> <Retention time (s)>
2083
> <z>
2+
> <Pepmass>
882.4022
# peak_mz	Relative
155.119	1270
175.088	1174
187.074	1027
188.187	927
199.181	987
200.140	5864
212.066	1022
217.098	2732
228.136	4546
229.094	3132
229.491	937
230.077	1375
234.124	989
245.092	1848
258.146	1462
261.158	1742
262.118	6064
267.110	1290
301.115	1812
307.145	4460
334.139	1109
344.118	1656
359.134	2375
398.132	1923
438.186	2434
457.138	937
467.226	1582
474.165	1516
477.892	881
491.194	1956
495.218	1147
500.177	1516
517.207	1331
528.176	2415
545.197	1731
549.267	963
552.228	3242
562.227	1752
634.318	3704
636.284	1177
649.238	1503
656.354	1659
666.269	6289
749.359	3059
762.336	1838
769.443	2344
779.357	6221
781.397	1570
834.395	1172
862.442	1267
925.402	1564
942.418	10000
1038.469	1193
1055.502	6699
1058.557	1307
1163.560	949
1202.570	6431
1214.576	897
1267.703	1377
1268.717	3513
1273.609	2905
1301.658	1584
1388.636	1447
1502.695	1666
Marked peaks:
* 200.140 = internal LN-28
* 228.136 = internal LN
* 229.094 = internal NN
* 230.077 = internal ND
* 234.124 = a(2)
* 245.092 = b(2)-17
* 261.158 = internal FL
* 262.118 = b(2)
* 301.115 = internal NDA
* 307.145 = y(2)
* 334.139 = internal DAF
* 344.118 = internal NND
* 359.134 = b(3)-17
* 438.186 = y(3)
* 474.165 = b(4)-17
* 491.194 = b(4)
* 545.197 = b(5)-17
* 552.228 = y(4)
* 562.227 = b(5)
* 649.238 = y(5)-17
* 666.269 = y(5)
* 762.336 = y(6)-17
* 779.357 = y(6)
* 925.402 = y(7)-17
* 942.418 = y(7)
* 1038.469 = y(8)-17
* 1055.502 = y(8)
* 1202.570 = y(9)
* 1273.609 = y(10)
* 1388.636 = y(11)
* 1502.695 = y(12)
Top hit: FNNDAFLYLNNMC(cam)K
Assignment confidence: near certain
Mods: carbamidomethylation on C13 | Chemical formula: C78H114N20O23S2 | Explained intensity: 66% | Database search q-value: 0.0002 | Observed mass: 1762.790 Da | Order taken from the database: F1-N2, C13-K14

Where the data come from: Sample details: organism: Plasmodium falciparum; strain: NF54; extract: streptavidin pull-down of biotinylated proteins; method: nanoLC-MS/MS Orbitrap Exploris 480 DDA positive mode. Digestion protease: trypsin. Ion dissociation was performed by HCD.